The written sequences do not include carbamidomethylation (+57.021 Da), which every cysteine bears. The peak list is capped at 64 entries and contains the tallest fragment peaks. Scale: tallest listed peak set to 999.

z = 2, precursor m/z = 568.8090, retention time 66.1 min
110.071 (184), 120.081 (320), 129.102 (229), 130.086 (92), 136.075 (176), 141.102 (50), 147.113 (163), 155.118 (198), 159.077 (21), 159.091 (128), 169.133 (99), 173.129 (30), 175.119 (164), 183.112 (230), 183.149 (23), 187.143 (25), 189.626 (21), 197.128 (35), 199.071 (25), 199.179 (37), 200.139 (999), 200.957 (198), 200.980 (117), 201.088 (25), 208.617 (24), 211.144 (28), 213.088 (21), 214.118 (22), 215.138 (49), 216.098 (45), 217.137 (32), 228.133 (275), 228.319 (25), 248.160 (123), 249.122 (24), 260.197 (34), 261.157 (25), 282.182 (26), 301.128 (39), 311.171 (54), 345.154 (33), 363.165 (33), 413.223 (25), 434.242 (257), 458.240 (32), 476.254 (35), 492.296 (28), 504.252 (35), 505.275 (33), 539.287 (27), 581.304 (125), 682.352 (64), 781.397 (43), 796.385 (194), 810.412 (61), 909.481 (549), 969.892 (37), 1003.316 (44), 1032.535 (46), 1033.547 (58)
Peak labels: y1 at 147.11, y2 at 248.16, y3 at 434.24, y4 at 581.30, y5 at 682.35, y6 at 796.39, y7 at 909.48, b2 at 228.13, y1-H2O at 129.10, y1-NH3 at 130.09, b5-NH3 at 539.29, a2 at 200.14, internal-NT at 216.10, internal-TF at 249.12, internal-NTF-H2O at 345.15, internal-NTF at 363.17, F immonium at 120.08, W immonium at 159.09
Top hit: NILNTFWTK (prob. 0.99)
Modifications: none | Formula: C54H81N13O14 | Intensity explained: 59% | Cleavages seen: 7 of 8 | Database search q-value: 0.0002 | Protein's organism: Apis mellifera | Measured neutral mass: 1135.603 Da | Stretches of unproven order: N1-I2

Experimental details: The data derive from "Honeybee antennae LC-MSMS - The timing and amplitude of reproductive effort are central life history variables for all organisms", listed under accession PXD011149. Biological source: Apis mellifera. Digested with trypsin. MS instrument: Q Exactive.